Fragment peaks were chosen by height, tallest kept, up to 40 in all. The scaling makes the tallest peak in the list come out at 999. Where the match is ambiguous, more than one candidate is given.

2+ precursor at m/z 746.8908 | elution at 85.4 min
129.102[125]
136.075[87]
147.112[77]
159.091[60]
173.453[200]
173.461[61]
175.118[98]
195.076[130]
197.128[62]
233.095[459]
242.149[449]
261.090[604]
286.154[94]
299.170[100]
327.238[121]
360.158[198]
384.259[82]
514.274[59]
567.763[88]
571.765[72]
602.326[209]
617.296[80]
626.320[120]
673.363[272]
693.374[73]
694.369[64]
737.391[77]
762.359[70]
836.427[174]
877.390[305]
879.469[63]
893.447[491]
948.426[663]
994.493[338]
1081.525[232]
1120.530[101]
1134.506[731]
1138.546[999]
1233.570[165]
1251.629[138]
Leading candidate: AGIIGSTGYAGGELAR (99%)
Mods: none | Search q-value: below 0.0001 | Protein: N-acetyl-gamma-glutamyl-phosphate reductase (argC, A0A3E2VJ24) | Location: 4-19
Annotated peaks: {"y12": 1138.546, "y9": 893.447, "b3": 242.149, "y10": 994.493, "y7": 673.363, "y11": 1081.525, "y6": 602.326, "y8": 836.427, "y13": 1251.629, "y13 2+": 626.320, "y12-H2O": 1120.530, "y1": 175.118, "Y immonium": 136.075}

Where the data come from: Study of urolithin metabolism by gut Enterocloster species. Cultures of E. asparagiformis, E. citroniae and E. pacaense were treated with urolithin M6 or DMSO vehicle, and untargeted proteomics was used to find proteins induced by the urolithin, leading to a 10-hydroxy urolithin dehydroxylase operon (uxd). Sample conditions: material: cell lysate; treatment: vehicle (DMSO); time: 4 h. Protein cleavage by trypsin. Acquisition instrument: Orbitrap Fusion.